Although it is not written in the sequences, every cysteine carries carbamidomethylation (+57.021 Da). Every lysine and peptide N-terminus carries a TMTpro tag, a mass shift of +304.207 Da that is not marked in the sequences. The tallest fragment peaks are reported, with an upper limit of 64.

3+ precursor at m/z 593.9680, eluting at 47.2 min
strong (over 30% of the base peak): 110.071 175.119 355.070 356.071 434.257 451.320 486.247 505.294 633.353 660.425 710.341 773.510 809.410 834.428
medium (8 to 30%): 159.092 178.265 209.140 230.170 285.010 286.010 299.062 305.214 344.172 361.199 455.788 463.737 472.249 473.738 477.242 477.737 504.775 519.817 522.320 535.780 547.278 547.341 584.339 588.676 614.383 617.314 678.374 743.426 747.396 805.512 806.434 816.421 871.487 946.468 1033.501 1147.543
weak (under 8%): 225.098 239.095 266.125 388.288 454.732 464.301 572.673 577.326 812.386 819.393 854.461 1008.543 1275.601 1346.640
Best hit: EAQNSHVYWWR, probability 0.99
Elemental formula: C76[13C]7H115N21[15N]2O21 | Theoretical neutral mass: 1778.8813 Da | Explained intensity: 59% | Cleavages seen: 10 of 10 | Organism: Mus musculus | Measured neutral mass: 1778.882 Da
Annotation: y4 at 710.341, immonium H at 110.071, y5 at 809.410, b5 at 834.428, b3 at 633.353, b1 at 434.257, y1 at 175.119, b2 at 505.294, b6++ at 486.247, y6 at 946.468, b4 at 747.396, y3 at 547.278, y2-NH3 at 344.172, y7 at 1033.501, y8 at 1147.543, b5-H2O at 816.421, immonium W at 159.092, y2 at 361.199, b7++ at 535.780, b6-H2O++ at 477.242, whole tag at 305.214, b8++ at 617.314, y6++ at 473.738, a5 at 806.434, b6-NH3++ at 477.737, y10 at 1346.640, internal SH at 225.098, y9 at 1275.601

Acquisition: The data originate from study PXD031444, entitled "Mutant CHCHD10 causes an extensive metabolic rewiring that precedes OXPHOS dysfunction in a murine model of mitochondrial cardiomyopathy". The origin of the sample is Mus musculus. Sample conditions: material: heart. Protein cleavage by trypsin. Spectra were acquired by HCD fragmentation; the instrument was Orbitrap Fusion Lumos.